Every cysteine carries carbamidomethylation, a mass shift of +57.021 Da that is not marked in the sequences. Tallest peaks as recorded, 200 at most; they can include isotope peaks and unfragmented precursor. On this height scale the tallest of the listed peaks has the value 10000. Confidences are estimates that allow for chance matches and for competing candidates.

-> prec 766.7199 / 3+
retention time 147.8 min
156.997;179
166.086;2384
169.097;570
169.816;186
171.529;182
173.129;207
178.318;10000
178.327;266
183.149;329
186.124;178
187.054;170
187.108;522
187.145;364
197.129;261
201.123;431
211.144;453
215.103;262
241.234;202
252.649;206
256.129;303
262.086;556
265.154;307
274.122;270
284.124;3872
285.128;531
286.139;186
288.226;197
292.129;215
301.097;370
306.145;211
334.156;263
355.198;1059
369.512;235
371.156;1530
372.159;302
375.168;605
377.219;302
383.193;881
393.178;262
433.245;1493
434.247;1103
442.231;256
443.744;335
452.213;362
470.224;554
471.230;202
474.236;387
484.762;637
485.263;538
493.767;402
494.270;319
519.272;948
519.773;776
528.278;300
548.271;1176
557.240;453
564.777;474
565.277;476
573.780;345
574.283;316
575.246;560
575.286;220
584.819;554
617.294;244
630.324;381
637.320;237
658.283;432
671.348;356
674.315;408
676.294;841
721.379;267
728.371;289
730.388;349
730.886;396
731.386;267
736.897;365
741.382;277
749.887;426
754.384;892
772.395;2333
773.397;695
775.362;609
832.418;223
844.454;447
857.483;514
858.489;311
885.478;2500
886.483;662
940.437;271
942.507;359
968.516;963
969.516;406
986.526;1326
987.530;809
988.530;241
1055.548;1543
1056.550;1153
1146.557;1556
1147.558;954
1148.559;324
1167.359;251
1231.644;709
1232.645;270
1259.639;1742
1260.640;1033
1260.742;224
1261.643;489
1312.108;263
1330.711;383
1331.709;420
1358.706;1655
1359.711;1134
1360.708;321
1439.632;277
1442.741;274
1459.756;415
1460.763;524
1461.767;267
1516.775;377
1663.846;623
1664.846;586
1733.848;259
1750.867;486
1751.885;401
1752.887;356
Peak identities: 166.086 [y1]; 256.129 [int SPA]; 265.154 [y2]; 284.124 [int PAD]; 285.128 [int PAD iso1]; 286.139 [int ADV]; 292.129 [int GFS]; 306.145 [int TGF]; 371.156 [int SPAD]; 372.159 [int SPAD iso1]; 375.168 [int ITC]; 383.193 [int PADV]; 393.178 [int TGFS]; 474.236 [int TCLV]; 484.762 [b9-H2O++]; 485.263 [b9-H2O++ iso1]; 493.767 [b9++]; 494.270 [b9++ iso1]; 548.271 [y5]; 564.777 [b10-H2O++]; 565.277 [b10-H2O++ iso1]; 573.780 [b10++]; 574.283 [b10++ iso1]; 617.294 [y6-H2O]; 630.324 [b11++]; 671.348 [b6]; 721.379 [b13-H2O++]; 730.388 [b13++]; 730.886 [b13++ iso1]; 731.386 [b13++ iso2]; 749.887 [b14-H2O++]; 754.384 [b7-H2O]; 772.395 [b7]; 773.397 [b7 iso1]; 857.483 [a8]; 858.489 [a8 iso1]; 885.478 [b8]; 886.483 [b8 iso1]; 940.437 [y9]; 968.516 [b9-H2O]; 969.516 [b9-H2O iso1]; 986.526 [b9]; 987.530 [b9 iso1]; 988.530 [b9 iso2]; 1146.557 [b10]; 1147.558 [b10 iso1]; 1148.559 [b10 iso2]; 1231.644 [a11]; 1232.645 [a11 iso1]; 1259.639 [b11]; 1260.640 [b11 iso1]; 1261.643 [b11 iso2]; 1330.711 [a12]; 1331.709 [a12 iso1]; 1358.706 [b12]; 1359.711 [b12 iso1]; 1360.708 [b12 iso2]; 1442.741 [b13-NH3]; 1459.756 [b13]; 1460.763 [b13 iso1]; 1461.767 [b13 iso2]; 1516.775 [b14]; 1663.846 [b15]; 1664.846 [b15 iso1]; 1733.848 [b16-NH3]; 1750.867 [b16]; 1751.885 [b16 iso1]; 1752.887 [b16 iso2]
ID: NLRESATITCLVTGFSPADVF [99%]
PTMs: only the fixed ones; Matched intensity: 58%; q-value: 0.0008

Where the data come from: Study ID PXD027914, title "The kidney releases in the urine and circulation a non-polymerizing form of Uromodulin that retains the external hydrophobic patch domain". This sample is of Homo sapiens origin. Experimental condition: method: Orbitrap Fusion Lumos, chymotrypsin digest, EThcD. Digestion protease: chymotrypsin. Method used for fragmentation: HCD.